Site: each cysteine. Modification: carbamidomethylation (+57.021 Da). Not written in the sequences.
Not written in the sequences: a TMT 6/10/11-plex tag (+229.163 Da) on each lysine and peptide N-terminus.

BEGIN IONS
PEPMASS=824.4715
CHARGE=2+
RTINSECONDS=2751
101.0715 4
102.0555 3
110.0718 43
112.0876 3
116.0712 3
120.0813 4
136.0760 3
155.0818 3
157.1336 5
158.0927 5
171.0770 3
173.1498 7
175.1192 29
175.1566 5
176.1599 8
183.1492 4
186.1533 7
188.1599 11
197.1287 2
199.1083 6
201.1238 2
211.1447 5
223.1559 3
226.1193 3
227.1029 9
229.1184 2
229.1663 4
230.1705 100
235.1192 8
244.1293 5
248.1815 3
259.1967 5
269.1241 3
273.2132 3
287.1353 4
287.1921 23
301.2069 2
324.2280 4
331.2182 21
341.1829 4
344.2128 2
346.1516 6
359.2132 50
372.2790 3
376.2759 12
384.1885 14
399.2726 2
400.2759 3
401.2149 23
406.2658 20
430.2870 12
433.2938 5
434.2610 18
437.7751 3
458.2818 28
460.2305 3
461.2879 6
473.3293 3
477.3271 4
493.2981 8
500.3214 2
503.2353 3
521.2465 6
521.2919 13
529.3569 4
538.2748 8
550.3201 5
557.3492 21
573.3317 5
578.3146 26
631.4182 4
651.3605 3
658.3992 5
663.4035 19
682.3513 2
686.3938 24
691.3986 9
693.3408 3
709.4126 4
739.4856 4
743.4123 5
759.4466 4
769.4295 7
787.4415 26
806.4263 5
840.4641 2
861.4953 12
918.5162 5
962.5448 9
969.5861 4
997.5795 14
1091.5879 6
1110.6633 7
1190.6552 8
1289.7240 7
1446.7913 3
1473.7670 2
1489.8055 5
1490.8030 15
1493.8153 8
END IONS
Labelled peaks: 102.0555: immonium E, 110.0718: immonium H, 112.0876: immonium R-NH3, 158.0927: y1-NH3, 175.1192: y1, 183.1492: PL-CO internal, 199.1083: TP internal, 201.1238: VE-CO internal, 211.1447: PL internal, 227.1029: PE internal, 229.1184: VE internal, 230.1705: intact tag, 235.1192: HP internal, 287.1353: y2-NH3, 324.2280: PLL internal, 331.2182: a1, 359.2132: b1, 384.1885: y3-NH3, 401.2149: y3, 430.2870: a2, 458.2818: b2, 461.2879: PLLH internal, 521.2465: y4-NH3, 529.3569: a3, 538.2748: y4, 557.3492: b3, 651.3605: y5, 658.3992: a4, 686.3938: b4, 759.4466: a5, 769.4295: b5-H2O, 787.4415: b5, 861.4953: y7, 962.5448: y8, 969.5861: a7, 997.5795: b7, 1091.5879: y9, 1110.6633: b8, 1190.6552: y10, 1289.7240: y11
ID: EVVETPLLHPER
Probability: 99%
Also possible: none in contention
Modified residues: only the fixed ones
Elemental formula: C71[13C]4H123N18[15N]O22
Calculated monoisotopic mass: 1646.9195 Da
Explained intensity: 61%
Cleavages seen: 9 of 11
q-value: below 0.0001
Measured neutral mass: 1646.928 Da

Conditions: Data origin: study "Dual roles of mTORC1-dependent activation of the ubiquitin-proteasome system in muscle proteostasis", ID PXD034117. The sample was obtained from Mus musculus. The sample: material: skeletal muscle. Protein digestion was performed with trypsin. Acquired on Q Exactive HF.